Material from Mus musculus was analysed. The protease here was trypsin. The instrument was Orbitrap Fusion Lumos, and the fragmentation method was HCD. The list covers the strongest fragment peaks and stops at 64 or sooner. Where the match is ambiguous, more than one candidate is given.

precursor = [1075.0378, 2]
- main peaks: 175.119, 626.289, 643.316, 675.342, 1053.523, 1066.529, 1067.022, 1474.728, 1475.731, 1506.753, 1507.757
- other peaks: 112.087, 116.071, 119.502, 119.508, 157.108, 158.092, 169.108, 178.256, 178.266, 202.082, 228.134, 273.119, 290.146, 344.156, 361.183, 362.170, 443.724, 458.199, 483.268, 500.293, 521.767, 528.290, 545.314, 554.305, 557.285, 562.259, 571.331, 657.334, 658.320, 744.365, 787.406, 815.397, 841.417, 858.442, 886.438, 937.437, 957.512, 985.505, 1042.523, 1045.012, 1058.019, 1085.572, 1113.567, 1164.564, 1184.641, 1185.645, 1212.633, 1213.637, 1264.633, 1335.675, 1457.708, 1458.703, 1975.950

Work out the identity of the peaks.
112.09: imm R-NH3
157.11: y1-H2O
158.09: y1-NH3
175.12: y1
202.08: int SN
228.13: int AVG
273.12: y2-NH3
290.15: y2
344.16: y3-NH3
361.18: y3
362.17: int VFD
458.20: y4-NH3
500.29: a6
521.77: b12^2+
528.29: b6
557.29: b13^2+
562.26: y5
626.29: b7-NH3
643.32: b7
657.33: y6-H2O
658.32: y6-NH3
675.34: y6
744.37: b8
787.41: a9
815.40: b9
858.44: a10
886.44: b10
937.44: y8
957.51: a11
985.51: b11
1042.52: b12
1066.53: p-NH3^2+
1067.02: p-NH3^2+ isotope
1085.57: a13
1113.57: b13
1164.56: y11
1184.64: a14
1212.63: b14
1213.64: b14 isotope
1457.71: b16-NH3
1458.70: b16-NH3 isotope
1474.73: b16
1475.73: b16 isotope
1506.75: y15
1975.95: y21-NH3

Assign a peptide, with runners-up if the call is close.
#1 RGTGGVDTAAVGAVFDISNADR: 99%

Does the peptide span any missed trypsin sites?
1, after R1.

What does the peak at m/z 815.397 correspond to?
You are looking at b9 at m/z 815.397, which corresponds to the first 9 residues (RGTGGVDTA), charge 1+.

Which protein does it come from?
Creatine kinase M-type (Ckm, P07310), residues 320 to 341.

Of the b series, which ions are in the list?
b6, b7, b8, b9, b10, b11, b12, b13, b14 and b16.